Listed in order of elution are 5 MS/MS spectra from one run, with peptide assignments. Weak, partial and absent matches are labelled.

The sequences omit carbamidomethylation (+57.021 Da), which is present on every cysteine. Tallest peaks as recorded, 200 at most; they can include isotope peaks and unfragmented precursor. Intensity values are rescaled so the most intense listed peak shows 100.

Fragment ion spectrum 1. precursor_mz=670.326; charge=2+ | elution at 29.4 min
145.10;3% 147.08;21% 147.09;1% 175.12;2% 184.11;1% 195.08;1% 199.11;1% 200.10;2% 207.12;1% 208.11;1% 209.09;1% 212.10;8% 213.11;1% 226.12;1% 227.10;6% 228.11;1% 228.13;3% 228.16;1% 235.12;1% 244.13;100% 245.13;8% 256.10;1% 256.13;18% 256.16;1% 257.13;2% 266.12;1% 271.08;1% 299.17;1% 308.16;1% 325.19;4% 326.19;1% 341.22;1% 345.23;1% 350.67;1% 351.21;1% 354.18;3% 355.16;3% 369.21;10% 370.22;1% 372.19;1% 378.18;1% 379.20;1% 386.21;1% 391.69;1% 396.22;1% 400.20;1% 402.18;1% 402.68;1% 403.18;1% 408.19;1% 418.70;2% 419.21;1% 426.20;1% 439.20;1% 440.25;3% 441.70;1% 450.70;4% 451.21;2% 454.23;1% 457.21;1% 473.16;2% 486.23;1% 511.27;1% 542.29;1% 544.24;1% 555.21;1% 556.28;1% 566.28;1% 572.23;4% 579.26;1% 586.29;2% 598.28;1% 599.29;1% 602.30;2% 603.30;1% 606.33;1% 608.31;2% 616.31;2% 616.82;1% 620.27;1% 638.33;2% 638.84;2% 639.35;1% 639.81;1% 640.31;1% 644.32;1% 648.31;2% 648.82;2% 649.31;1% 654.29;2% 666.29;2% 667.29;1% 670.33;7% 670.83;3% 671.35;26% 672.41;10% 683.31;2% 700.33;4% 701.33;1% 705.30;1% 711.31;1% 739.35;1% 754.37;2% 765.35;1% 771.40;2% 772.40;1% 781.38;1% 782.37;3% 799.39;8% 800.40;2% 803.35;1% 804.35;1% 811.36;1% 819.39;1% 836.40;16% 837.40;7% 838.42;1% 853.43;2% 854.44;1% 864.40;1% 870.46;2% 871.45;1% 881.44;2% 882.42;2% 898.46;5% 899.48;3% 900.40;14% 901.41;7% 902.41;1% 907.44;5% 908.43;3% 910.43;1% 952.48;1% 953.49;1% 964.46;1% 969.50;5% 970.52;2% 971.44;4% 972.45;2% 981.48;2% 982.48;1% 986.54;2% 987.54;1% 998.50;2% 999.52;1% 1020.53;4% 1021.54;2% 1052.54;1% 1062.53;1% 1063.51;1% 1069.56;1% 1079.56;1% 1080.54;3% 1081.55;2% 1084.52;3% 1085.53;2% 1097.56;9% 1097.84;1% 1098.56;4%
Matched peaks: y1 = 175.12, y4 = 579.26, y5 = 666.29, y6 = 803.35, y6(2+) = 402.18, y7 = 900.40, y7(2+) = 450.70, y8 = 971.44, y8(2+) = 486.23, y9 = 1084.52, b2 = 256.13, b3 = 369.21, b4 = 440.25, y6-CH4SO = 739.35, y7-CH4SO = 836.40, y7-CH4SO(2+) = 418.70, y7-H2O(2+) = 441.70, y8-CH4SO = 907.44, y8-CH4SO(2+) = 454.23, y9-CH4SO = 1020.53, y10-NH3(2+) = 598.28, b3-H2O = 351.21, b7-H2O(2+) = 372.19, a2 = 228.13, a3 = 341.22, p-CH4SO(2+) = 638.33, p(2+) = 670.33, b2 13C = 257.13, b3 13C = 370.22, y6(2+) 13C = 402.68, y7-CH4SO(2+) 13C = 419.21, y7(2+) 13C = 451.21, y5 13C = 667.29, p(2+) 13C = 670.83, y6 13C = 804.35, y7-CH4SO 13C = 837.40, y7 13C = 901.41, y7 13C2 = 902.41, y8 13C = 972.45, y9-CH4SO 13C = 1021.54
Putative peptide: [+26.0157]-TQLAPHSEQM[+15.9949]R
Probability: 0.85
Bonds covered: 7 of 10
Observed mass: 1338.637 Da
Residues the ladder does not order: T1-Q2, E8-M10

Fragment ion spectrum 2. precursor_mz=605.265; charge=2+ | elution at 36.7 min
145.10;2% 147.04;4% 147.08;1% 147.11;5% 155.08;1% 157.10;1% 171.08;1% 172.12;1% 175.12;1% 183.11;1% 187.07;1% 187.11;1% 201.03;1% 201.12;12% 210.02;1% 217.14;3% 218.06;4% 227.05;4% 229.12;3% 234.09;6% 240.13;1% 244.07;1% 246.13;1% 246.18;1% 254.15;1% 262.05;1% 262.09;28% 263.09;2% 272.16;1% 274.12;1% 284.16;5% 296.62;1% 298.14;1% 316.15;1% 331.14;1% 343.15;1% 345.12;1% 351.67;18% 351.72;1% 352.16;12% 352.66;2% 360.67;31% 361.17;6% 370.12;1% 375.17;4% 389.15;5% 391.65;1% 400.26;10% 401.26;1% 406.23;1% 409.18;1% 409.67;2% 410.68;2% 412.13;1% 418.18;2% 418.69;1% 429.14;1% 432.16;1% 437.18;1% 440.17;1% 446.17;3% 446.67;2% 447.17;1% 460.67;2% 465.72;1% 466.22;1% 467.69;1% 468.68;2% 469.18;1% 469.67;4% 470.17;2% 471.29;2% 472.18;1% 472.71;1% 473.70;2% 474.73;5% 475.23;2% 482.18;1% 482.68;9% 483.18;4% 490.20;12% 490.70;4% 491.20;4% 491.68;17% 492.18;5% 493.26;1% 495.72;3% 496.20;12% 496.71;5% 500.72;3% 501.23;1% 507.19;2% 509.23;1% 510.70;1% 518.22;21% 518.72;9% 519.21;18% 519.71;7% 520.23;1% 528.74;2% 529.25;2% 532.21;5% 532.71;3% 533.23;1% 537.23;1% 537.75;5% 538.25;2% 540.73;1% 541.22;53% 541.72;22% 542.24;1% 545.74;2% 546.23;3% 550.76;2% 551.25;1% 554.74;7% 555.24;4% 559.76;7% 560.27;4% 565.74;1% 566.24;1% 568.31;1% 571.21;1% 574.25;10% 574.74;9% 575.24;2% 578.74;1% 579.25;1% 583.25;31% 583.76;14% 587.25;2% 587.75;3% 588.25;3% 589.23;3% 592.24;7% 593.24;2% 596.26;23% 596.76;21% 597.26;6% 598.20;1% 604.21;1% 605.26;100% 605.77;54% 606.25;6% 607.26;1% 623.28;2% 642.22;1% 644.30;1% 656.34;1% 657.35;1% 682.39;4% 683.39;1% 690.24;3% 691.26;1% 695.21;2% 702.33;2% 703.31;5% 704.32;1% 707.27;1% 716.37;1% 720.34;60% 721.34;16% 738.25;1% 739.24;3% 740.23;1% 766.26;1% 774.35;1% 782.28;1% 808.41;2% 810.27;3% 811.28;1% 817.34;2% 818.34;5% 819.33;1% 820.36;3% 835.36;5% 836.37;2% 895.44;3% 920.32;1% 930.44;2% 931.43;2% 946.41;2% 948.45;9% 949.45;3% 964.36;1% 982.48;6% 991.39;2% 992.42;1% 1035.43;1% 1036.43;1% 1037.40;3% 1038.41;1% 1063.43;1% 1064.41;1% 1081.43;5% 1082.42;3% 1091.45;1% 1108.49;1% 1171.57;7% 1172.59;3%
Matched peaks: -
Putative peptide: none found
Observed mass: 1208.515 Da

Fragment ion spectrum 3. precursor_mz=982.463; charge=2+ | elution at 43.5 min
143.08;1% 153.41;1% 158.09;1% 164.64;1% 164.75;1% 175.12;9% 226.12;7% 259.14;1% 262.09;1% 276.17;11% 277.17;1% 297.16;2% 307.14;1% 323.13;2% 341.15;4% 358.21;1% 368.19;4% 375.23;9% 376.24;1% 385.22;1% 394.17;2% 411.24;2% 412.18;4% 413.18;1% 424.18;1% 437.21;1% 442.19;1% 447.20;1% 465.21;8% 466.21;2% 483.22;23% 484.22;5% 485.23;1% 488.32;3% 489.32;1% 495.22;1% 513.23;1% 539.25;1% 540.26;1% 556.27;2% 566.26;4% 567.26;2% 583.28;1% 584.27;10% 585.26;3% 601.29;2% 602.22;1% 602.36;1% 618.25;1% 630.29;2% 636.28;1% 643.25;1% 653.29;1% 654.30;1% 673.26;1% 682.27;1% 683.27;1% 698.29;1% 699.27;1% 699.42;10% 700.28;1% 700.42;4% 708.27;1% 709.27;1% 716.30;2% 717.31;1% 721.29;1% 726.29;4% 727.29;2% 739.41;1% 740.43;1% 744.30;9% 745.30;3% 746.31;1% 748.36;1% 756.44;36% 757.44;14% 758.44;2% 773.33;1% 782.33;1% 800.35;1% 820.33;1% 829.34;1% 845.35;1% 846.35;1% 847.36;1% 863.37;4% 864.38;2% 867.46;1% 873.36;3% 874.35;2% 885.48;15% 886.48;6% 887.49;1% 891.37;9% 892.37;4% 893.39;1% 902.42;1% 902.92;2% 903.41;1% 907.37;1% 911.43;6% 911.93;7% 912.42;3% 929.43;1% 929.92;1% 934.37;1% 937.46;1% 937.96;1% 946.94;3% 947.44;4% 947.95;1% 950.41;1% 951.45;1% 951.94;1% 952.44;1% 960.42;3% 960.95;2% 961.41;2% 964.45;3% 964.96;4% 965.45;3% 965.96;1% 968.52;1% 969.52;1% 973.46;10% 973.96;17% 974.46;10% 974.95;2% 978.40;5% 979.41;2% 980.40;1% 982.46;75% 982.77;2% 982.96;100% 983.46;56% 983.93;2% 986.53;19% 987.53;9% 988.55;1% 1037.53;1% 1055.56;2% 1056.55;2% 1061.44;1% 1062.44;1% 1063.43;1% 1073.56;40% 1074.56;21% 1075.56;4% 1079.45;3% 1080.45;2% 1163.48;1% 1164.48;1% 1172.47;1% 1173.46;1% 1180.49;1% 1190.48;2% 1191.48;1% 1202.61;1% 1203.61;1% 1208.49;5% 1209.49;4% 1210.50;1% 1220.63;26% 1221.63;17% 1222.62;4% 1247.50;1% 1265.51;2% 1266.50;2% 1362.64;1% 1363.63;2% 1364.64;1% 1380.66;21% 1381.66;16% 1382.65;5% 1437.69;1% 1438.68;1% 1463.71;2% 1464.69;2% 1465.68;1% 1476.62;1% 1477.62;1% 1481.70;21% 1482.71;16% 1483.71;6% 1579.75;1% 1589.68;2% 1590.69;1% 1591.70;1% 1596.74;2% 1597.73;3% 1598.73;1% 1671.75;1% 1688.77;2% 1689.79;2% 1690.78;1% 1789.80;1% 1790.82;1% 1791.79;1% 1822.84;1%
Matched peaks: y1 = 175.12, y2 = 276.17, y3 = 375.23, y4 = 488.32, y5 = 602.36, y6 = 699.42, y7 = 756.44, y8 = 885.48, y9 = 986.53, y10 = 1073.56, y11 = 1220.63, y12 = 1380.66, y13 = 1481.70, y14 = 1596.74, y16(2+) = 911.43, y17(2+) = 946.94, b2 = 143.08, b4 = 368.19, b5 = 483.22, b6 = 584.27, b7 = 744.30, b8 = 891.37, b9 = 978.40, b10 = 1079.45, b11 = 1208.49, b12 = 1265.51, b15 = 1589.68, b16 = 1688.77, b17 = 1789.80, y1-NH3 = 158.09, y2-NH3 = 259.14, y3-NH3 = 358.21, y7-NH3 = 739.41, y8-H2O = 867.46, y9-H2O = 968.52, y11-H2O = 1202.61, y11-NH3 = 1203.61, y12-H2O = 1362.64, y12-NH3 = 1363.63, y13-H2O = 1463.71, y13-NH3 = 1464.69, y16-H2O(2+) = 902.42, y16-NH3(2+) = 902.92, b5-H2O = 465.21, b6-H2O = 566.26, b7-H2O = 726.29, b8-H2O = 873.36, b10-H2O = 1061.44, b11-H2O = 1190.48, b12-H2O = 1247.50, a6 = 556.27, a7 = 716.30, a8 = 863.37, a11 = 1180.49, p-H2O(2+) = 973.46, p-NH3(2+) = 973.96, p(2+) = 982.46, internal-D[-18.0106]K = 226.12, internal-TC = 262.09, internal-AD[-18.0106]K = 297.16, internal-D[-18.0106]KD = 341.15, internal-AD[-18.0106]KD = 412.18, internal-D[-18.0106]KDT = 442.19, y2 13C = 277.17, y3 13C = 376.24, internal-AD[-18.0106]KD 13C = 413.18, b5-H2O 13C = 466.21, b5 13C = 484.22, y4 13C = 489.32, b6-H2O 13C = 567.26, y6 13C = 700.42, a7 13C = 717.31, b7-H2O 13C = 727.29, b7 13C = 745.30, b7 13C2 = 746.31, y7 13C = 757.44, y7 13C2 = 758.44, a8 13C = 864.38, y8 13C = 886.48, y8 13C2 = 887.49, b8 13C = 892.37, y16-NH3(2+) 13C = 903.41, y16(2+) 13C = 911.93, y16(2+) 13C2 = 912.42, y17(2+) 13C = 947.44, y17(2+) 13C2 = 947.95, y9-H2O 13C = 969.52, p-NH3(2+) 13C = 974.46, p(2+) 13C = 982.96, p(2+) 13C2 = 983.46, y9 13C = 987.53, y10 13C = 1074.56, y10 13C2 = 1075.56, b10 13C = 1080.45, b11-H2O 13C = 1191.48, b11 13C = 1209.49, y11 13C = 1221.63, y11 13C2 = 1222.62, b12 13C = 1266.50, y12-NH3 13C = 1364.64, y12 13C = 1381.66, y12 13C2 = 1382.65, y13-NH3 13C = 1465.68, y13 13C = 1482.71, y13 13C2 = 1483.71, b15 13C = 1590.69, b15 13C2 = 1591.70, b17 13C = 1790.82
Putative peptide: AAD[-18.0106]KDTCFSTEGPNLVTR
Probability: 0.85
Also possible: AADKD[-18.0106]TCFSTEGPNLVTR (0.05)
Bonds covered: 16 of 17
Observed mass: 1962.911 Da
Residues the ladder does not order: D3-K4

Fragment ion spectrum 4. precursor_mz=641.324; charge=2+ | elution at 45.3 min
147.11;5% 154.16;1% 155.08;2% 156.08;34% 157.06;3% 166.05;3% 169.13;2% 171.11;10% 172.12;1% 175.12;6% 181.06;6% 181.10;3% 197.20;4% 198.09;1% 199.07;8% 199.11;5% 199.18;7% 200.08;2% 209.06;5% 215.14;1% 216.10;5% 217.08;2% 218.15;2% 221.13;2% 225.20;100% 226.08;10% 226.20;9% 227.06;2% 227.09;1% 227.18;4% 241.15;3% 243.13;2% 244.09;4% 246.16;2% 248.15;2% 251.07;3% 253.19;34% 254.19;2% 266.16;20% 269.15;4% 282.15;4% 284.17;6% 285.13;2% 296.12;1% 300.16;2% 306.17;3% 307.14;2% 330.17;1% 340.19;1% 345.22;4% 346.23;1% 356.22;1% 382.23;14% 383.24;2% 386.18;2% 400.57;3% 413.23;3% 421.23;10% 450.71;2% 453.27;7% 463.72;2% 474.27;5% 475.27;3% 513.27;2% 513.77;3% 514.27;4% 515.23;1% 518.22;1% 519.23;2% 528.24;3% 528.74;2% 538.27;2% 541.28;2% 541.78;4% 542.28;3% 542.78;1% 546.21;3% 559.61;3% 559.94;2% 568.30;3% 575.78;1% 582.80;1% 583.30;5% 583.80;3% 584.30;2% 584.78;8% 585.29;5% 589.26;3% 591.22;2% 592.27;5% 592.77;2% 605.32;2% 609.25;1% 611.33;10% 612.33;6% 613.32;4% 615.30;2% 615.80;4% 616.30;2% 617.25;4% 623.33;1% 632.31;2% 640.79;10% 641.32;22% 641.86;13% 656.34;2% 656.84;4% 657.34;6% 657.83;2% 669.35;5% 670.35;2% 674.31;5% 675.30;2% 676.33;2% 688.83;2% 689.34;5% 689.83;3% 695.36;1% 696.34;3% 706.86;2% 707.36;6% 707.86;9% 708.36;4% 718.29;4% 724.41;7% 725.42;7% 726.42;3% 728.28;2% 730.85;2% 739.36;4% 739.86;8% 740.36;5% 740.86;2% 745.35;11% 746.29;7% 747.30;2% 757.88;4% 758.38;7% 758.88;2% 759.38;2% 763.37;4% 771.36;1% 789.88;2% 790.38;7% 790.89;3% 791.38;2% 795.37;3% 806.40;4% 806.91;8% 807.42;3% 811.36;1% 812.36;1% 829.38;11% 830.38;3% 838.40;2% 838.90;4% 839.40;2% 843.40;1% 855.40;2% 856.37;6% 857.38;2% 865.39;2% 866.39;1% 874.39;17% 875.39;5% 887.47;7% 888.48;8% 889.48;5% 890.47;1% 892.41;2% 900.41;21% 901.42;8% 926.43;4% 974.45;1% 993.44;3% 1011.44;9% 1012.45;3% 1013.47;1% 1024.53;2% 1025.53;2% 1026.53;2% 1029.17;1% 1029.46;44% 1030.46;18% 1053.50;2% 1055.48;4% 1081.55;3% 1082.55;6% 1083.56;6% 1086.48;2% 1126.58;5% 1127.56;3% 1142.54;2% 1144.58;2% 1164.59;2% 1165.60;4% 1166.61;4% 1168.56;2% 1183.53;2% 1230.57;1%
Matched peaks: -
Putative peptide: no peptide assigned
Observed mass: 1280.633 Da

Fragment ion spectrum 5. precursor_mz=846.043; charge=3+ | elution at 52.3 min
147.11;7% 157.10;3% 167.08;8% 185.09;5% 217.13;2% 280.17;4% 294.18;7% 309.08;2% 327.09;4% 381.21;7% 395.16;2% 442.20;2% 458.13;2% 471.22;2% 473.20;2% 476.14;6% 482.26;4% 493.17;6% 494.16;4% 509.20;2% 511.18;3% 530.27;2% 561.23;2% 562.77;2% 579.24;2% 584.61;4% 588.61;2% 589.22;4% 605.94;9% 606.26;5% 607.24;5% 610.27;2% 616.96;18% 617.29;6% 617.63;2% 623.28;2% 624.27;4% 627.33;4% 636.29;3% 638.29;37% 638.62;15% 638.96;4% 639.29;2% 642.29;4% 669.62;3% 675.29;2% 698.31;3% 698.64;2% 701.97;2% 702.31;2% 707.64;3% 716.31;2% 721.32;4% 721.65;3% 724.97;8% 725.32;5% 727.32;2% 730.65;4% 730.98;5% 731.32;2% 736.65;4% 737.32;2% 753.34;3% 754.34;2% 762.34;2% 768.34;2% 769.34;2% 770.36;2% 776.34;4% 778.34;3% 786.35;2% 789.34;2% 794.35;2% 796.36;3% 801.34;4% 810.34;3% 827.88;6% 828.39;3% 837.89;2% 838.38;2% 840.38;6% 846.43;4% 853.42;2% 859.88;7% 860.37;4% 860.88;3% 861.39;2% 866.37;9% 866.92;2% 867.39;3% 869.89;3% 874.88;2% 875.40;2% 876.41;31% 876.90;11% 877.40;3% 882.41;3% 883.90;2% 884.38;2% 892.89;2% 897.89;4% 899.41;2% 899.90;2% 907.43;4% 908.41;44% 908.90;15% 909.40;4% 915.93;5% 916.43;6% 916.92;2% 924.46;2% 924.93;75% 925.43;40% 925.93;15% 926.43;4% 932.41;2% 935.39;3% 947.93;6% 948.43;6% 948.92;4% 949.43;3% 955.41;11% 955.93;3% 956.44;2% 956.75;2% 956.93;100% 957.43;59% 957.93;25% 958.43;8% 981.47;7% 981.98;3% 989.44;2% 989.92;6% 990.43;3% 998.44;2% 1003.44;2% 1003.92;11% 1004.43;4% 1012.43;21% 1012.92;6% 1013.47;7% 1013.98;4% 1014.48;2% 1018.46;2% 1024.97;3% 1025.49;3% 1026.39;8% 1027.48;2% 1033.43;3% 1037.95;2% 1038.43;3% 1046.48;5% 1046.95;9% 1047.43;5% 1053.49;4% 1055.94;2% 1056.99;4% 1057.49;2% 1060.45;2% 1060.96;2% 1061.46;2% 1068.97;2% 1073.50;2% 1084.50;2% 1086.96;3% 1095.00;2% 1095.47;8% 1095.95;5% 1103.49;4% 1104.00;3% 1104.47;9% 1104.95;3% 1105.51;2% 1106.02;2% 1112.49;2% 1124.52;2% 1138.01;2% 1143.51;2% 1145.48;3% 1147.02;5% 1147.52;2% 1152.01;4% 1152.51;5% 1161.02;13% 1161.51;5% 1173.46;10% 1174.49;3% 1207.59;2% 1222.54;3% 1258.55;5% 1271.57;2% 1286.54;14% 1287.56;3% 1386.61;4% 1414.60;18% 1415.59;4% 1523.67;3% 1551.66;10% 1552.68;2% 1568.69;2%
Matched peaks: y1 = 147.11, y2 = 294.18, y3 = 381.21, y4 = 482.26, y5 = 642.29, y6 = 789.34, y9 = 1060.45, y11 = 1286.54, y13(2+) = 786.35, y14(2+) = 859.88, y15(2+) = 908.41, y16(2+) = 956.93, y17(2+) = 1013.47, y18(2+) = 1056.99, y19(2+) = 1105.51, b3 = 327.09, b5 = 511.18, b6 = 624.27, b7 = 721.32, b17(2+) = 947.93, y7-CH4SO = 796.36, y11-CH4SO = 1222.54, y13-CH4SO(2+) = 754.34, y14-CH4SO(2+) = 827.88, y15-CH4SO(2+) = 876.41, y15-H2O(2+) = 899.41, y16-CH4SO(2+) = 924.93, y17-CH4SO(2+) = 981.47, b3-H2O = 309.08, b5-H2O = 493.17, b5-NH3 = 494.16, b6-H2O = 606.26, b6-NH3 = 607.24, b8-NH3 = 801.34, internal-PPFE = 471.22, internal-PFER = 530.27, y14-CH4SO(2+) 13C = 828.39, y15-CH4SO(2+) 13C = 876.90, y15-H2O(2+) 13C = 899.90, y15(2+) 13C = 908.90, y15(2+) 13C2 = 909.40, y16-CH4SO(2+) 13C = 925.43, y16-CH4SO(2+) 13C2 = 925.93, y16-CH4SO(2+) 13C3 = 926.43, b17(2+) 13C = 948.43, b17(2+) 13C2 = 948.92, b17(2+) 13C3 = 949.43, y16(2+) 13C = 957.43, y16(2+) 13C2 = 957.93, y16(2+) 13C3 = 958.43, y17-CH4SO(2+) 13C = 981.98, y17(2+) 13C = 1013.98, y17(2+) 13C2 = 1014.48, y18(2+) 13C = 1057.49, y9 13C = 1061.46, y19(2+) 13C = 1106.02, y11 13C = 1287.56
Putative peptide: D[-18.0106]DNPSLPPFERPEAEAM[+15.9949]CTSFK
Probability: 0.40
Also possible: DD[-18.0106]NPSLPPFERPEAEAM[+15.9949]CTSFK (0.40)
Observed mass: 2535.107 Da

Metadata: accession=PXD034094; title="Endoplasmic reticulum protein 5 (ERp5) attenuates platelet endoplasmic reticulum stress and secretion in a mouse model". The sample material stems from Mus musculus. The study asks how loss of the intracellular protein disulphide isomerase ERp5 (Pdia6) affects platelet ER stress and secretion, using mice with a platelet-specific ERp5 knockout (Pf4Cre+/ERp5fl/fl) and wild-type controls. Platelet lysates and thrombin-activated releasates were profiled by label-free proteomics. Sample details: genotype: wild type; material: platelet releasate; treatment: thrombin 0.5 U/ml; time: 5 min; sex: male. Proteins were subjected to digestion with trypsin. Tandem mass spectra were obtained on Q Exactive HF by means of HCD fragmentation.